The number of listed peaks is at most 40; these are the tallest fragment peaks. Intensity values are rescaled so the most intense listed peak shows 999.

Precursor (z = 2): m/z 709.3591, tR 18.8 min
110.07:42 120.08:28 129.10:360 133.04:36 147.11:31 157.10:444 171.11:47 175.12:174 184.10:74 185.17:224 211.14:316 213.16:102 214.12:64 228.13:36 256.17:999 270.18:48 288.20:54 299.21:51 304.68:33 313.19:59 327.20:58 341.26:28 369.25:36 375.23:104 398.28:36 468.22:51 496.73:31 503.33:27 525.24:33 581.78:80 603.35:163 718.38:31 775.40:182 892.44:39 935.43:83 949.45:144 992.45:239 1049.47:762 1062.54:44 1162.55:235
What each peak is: 175.12 y(1) +R | 288.20 y(2) +I | 375.23 y(3) +S | 603.35 y(4) +K[Succinyl] | 718.38 y(5) +D | 775.40 y(6) +G | 935.43 y(7) +C[Carbamidomethyl] | 468.22 y(7)²⁺ | 992.45 y(8) +G | 496.73 y(8)²⁺ | 1049.47 y(9) +G | 525.24 y(9)²⁺ | 1162.55 y(10) +L | 581.78 y(10)²⁺ | 157.10 b(2) +GV | 256.17 b(3) +V | 369.25 b(4) +L | 129.10 a(2) | 341.26 a(4) | 171.11 int. LG | 185.17 int. VL-CO | 213.16 int. VL | 228.13 int. LGG | 270.18 int. VLG | 327.20 int. VLGG | 133.04 C(cam) immonium
Ranking:
1. GVVLGGC[Carbamidomethyl]GDK[Succinyl]SIR, probability 99%
Modifications: carbamidomethylation on C7 and succinylation on K10; Calculated mass: 1416.7031 Da; Cleavages seen: 11 of 12; Organism: Mus musculus; Measured neutral mass: 1416.704 Da; Order not fixed by the main ion series: G1-V2

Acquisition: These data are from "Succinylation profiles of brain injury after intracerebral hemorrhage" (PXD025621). The sample was sourced from Mus musculus. Brain tissue lysed in urea buffer with nicotinamide and trichostatin A, trypsin-digested, succinyllysine peptides enriched with antibody beads, C18 ZipTip desalting; EASY-nLC 1200 reverse-phase gradient, Q Exactive HF(-X) data-dependent HCD, label-free quantification. The sample: strain: C57BL/6; material: brain tissue; treatment: sham (saline injection); time: 3 days after surgery; extract: succinyllysine-enriched peptides. Digestion of the proteins employed trypsin. Instrument = Q Exactive HF; fragmentation = HCD.